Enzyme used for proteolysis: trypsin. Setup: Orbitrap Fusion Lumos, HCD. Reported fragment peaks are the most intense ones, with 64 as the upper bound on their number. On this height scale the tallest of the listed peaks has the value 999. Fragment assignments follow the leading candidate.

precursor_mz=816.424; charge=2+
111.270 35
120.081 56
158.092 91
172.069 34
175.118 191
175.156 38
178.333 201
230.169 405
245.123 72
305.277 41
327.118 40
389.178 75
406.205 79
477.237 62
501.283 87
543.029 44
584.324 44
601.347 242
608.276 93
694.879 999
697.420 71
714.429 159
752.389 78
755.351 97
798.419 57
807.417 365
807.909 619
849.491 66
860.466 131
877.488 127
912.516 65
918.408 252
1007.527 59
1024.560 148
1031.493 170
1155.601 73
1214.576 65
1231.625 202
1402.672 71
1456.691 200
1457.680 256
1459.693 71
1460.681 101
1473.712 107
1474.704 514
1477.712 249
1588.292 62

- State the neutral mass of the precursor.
  First m/z − 1.00728, then × 2: 1630.833 Da.

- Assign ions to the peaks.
  * 120.081 = immonium F
* 158.092 = y1-NH3
* 175.118 = y1
* 230.169 = whole tag
* 245.123 = y2-NH3
* 389.178 = y4-NH3
* 406.205 = y4
* 477.237 = y5
* 584.324 = b3-NH3
* 601.347 = b3
* 608.276 = y6
* 694.879 = y10++
* 714.429 = b4
* 752.389 = y11++
* 755.351 = y7
* 807.417 = parent-H2O++
* 807.909 = parent-NH3++
* 860.466 = b5-NH3
* 877.488 = b5
* 918.408 = y8
* 1007.527 = b6-NH3
* 1024.560 = b6
* 1031.493 = y9
* 1155.601 = b7

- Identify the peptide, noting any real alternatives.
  {"QDK[+229.1629]IYFMAGSSR": "firm, 99%"}

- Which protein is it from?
  Endoplasmin (HSP90B1, P14625), residues 535 to 546.